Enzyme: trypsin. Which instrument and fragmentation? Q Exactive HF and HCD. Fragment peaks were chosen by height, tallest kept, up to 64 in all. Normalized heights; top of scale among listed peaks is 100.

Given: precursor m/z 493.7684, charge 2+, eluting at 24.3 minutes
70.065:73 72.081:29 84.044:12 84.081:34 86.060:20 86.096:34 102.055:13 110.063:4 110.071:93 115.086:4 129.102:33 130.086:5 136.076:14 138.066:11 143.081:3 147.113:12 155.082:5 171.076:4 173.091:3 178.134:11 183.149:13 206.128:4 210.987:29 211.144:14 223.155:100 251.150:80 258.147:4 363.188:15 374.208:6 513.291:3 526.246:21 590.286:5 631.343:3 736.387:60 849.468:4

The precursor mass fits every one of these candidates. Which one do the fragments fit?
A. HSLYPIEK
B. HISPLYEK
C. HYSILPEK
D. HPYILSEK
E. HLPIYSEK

Which one? E, HLPIYSEK.

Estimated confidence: 0.99
Marked peaks: 147.113 y(1)+; 363.188 y(3)+; 526.246 y(4)+; 736.387 y(6)+; 849.468 y(7)+; 251.150 b(2)+; 129.102 y(1)-H2O+; 130.086 y(1)-NH3+; 258.147 y(2)-H2O+; 223.155 a(2)+; 183.149 int(LP-CO); 211.144 int(LP); 374.208 int(PIY); 70.065 P immonium; 84.044 E-H2O immonium; 84.081 K-NH3 immonium; 86.096 L/I immonium; 102.055 E immonium; 110.071 H immonium; 136.076 Y immonium